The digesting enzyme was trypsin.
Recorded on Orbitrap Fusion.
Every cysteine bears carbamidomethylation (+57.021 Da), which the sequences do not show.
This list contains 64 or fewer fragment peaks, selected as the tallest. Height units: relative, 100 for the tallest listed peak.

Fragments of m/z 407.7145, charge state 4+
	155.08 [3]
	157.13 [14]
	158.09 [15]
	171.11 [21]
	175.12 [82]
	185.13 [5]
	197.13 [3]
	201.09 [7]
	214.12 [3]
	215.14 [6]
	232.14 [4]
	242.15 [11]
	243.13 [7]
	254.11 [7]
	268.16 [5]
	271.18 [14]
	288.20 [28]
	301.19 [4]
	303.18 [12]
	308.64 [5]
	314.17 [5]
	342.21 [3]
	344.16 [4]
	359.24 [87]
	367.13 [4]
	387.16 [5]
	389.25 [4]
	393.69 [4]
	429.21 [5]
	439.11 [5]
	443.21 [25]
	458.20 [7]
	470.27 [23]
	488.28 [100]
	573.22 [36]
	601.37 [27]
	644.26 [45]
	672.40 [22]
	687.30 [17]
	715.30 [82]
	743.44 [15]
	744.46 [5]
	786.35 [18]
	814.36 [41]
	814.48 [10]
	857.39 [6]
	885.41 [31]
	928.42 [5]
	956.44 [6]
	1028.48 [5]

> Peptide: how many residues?
16 residues long.

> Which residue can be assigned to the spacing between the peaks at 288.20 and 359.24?
For a gap of 71.04, the match is alanine (A), with residue mass 71.04.

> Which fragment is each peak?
{"488.28": "y4", "359.24": "y3", "175.12": "y1", "715.30": "b7", "644.26": "b6", "573.22": "b5", "885.41": "b9", "288.20": "y2", "601.37": "y5", "443.21": "b9++", "470.27": "y4-H2O", "672.40": "y6", "171.11": "int AV", "687.30": "a7", "743.44": "y7", "158.09": "y1-NH3", "157.13": "int AL-CO", "271.18": "y2-NH3", "242.15": "int AAV", "814.48": "y8", "458.20": "b4", "201.09": "int EA", "243.13": "int LE", "956.44": "b10", "215.14": "int LE-CO", "387.16": "int DRD", "185.13": "int AL", "314.17": "int ALE", "301.19": "y5++", "342.21": "y3-NH3", "214.12": "int AAA"}

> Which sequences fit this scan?
ADRDDAAVAAALEALR (confidence 99%)

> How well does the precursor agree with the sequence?
Against the calculated m/z of 407.7154, the error is -2.2 ppm.

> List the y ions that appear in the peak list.
y1, y2, y3, y4, y5, y6, y7 and y8.

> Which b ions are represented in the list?
b4, b5, b6, b7, b9 and b10.

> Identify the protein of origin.
Methylmalonyl-CoA mutase (SPO0368, Q5LXF8, Ruegeria pomeroyi), residues 446 to 461.